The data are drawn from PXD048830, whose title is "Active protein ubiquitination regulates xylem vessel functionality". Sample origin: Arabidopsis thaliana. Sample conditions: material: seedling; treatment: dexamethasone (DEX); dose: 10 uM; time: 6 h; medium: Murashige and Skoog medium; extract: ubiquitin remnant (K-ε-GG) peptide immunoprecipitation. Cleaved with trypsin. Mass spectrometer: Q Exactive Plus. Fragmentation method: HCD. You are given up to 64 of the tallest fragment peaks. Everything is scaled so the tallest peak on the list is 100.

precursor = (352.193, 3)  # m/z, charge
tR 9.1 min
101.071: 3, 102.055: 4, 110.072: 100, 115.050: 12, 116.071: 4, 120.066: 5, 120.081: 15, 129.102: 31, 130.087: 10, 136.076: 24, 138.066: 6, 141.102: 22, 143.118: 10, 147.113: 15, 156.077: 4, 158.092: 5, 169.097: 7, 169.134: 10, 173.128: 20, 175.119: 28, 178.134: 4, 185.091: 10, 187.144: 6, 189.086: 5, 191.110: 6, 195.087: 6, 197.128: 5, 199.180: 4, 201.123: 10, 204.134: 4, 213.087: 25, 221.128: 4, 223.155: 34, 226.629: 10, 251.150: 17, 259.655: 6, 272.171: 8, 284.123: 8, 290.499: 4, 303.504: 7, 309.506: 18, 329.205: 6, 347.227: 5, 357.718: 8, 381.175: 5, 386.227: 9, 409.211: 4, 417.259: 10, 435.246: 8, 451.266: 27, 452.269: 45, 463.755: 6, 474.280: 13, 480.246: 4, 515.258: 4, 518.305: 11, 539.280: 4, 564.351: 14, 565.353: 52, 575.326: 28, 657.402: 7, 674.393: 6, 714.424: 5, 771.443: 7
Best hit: APDPVTGK[GG]R
Chance of being right: 0.99
Modified residues: a diglycine remnant of ubiquitin on K8; Monoisotopic mass: 1053.5567 Da; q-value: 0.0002; Order not shown by the fragments: A1-P2
Assignments:
101.071: 3 "?", 102.055: 4 "?", 110.072: 100 "?", 115.050: 12 "?", 116.071: 4 "?", 120.066: 5 "?", 120.081: 15 "?", 129.102: 31 "?", 130.087: 10 "?", 136.076: 24 "?", 138.066: 6 "?", 141.102: 22 "a2", 143.118: 10 "?", 147.113: 15 "?", 156.077: 4 "?", 158.092: 5 "y1-NH3", 169.097: 7 "b2", 169.134: 10 "?", 173.128: 20 "?", 175.119: 28 "y1", 178.134: 4 "?", 185.091: 10 "?", 187.144: 6 "?", 189.086: 5 "?", 191.110: 6 "?", 195.087: 6 "?", 197.128: 5 "?", 199.180: 4 "?", 201.123: 10 "?", 204.134: 4 "?", 213.087: 25 "?", 221.128: 4 "?", 223.155: 34 "?", 226.629: 10 "?", 251.150: 17 "?", 259.655: 6 "?", 272.171: 8 "?", 284.123: 8 "b3", 290.499: 4 "?", 303.504: 7 "?", 309.506: 18 "?", 329.205: 6 "?", 347.227: 5 "?", 357.718: 8 "?", 381.175: 5 "b4", 386.227: 9 "y6²⁺", 409.211: 4 "?", 417.259: 10 "y2", 435.246: 8 "?", 451.266: 27 "?", 452.269: 45 "?", 463.755: 6 "?", 474.280: 13 "y3", 480.246: 4 "b5", 515.258: 4 "?", 518.305: 11 "?", 539.280: 4 "?", 564.351: 14 "?", 565.353: 52 "?", 575.326: 28 "y4", 657.402: 7 "?", 674.393: 6 "y5", 714.424: 5 "?", 771.443: 7 "y6"